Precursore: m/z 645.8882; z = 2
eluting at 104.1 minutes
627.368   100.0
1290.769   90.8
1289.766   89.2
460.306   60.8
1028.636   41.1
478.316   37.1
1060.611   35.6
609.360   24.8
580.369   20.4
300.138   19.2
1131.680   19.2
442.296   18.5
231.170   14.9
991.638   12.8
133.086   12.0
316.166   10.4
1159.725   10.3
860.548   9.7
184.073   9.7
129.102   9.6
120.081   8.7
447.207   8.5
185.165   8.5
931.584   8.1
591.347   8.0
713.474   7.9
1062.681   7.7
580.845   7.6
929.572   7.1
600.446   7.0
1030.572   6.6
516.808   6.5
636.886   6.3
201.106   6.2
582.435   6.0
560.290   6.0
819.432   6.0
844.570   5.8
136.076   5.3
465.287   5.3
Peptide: MPAFMLKKIVL - confident
Chemical formula: C62H107N13O12S2
Mass error: +1.2 ppm
Backbone bonds with an ion: 7 of 10
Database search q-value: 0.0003
Residues whose order the peaks leave open: M5-L6, K8-I9, V10-L11
Explained peaks: imm(F) (120.081) | a2 (201.106) | y2 (231.170) | b3 (300.138) | int PAF (316.166) | b4 (447.207) | int PAFML (560.290) | y10^2+ (580.369) | y5 (600.446) | p-18^2+ (636.886) | b7 (819.432) | y7 (844.570) | y8 (991.638) | b9 (1060.611) | y9 (1062.681) | y10 (1159.725) | p (1290.769)

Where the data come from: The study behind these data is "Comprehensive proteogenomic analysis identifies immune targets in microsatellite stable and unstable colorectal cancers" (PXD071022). The sample was taken from Homo sapiens. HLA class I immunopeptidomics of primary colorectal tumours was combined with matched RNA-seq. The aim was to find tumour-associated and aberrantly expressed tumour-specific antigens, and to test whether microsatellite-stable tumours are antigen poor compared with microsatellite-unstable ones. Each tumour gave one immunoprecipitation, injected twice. The samples were not digested with a protease. Note that the instrument was Orbitrap Ascend.